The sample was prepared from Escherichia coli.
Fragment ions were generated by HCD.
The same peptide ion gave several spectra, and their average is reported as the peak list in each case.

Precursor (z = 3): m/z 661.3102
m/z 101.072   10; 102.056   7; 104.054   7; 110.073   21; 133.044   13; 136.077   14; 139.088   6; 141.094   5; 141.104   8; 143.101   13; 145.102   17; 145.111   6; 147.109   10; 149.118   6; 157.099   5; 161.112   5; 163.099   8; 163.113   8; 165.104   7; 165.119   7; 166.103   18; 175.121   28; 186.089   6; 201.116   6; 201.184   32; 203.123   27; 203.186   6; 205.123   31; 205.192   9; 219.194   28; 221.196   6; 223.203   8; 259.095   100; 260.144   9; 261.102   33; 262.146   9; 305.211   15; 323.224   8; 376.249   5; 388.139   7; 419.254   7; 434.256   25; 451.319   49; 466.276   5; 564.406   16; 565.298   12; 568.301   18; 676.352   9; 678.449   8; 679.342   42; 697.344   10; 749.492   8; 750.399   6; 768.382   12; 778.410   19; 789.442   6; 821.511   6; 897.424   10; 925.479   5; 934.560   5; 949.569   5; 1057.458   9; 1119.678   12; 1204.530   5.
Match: [+304.2054]-EMNVFC[+57.0215]EAEGQAHR, almost certain
Formula: C75[13C]7H128N25[15N]O27S2; Theoretical neutral mass: 1980.9089 Da; Protein match: Glutamate synthase [NADPH] large chain (gltB, P09831); Protein's organism: Escherichia coli; Residues whose order the peaks leave open: G10-H13
Fragment ions:
| m/z | ion |
|---|---|
| 679.342 | b3 |
| 175.121 | y1 |
| 434.256 | b1 |
| 110.073 | imm. H |
| 778.410 | b4 |
| 568.301 | y5 |
| 305.211 | tag ion |
| 133.044 | imm. C(cam) |
| 768.382 | y7 |
| 565.298 | b2 |
| 101.072 | imm. Q |
| 697.344 | y6 |
| 897.424 | y8 |
| 1057.458 | y9 |
| 102.056 | imm. E |
| 104.054 | imm. M |
| 1204.530 | y10 |
| 925.479 | b5 |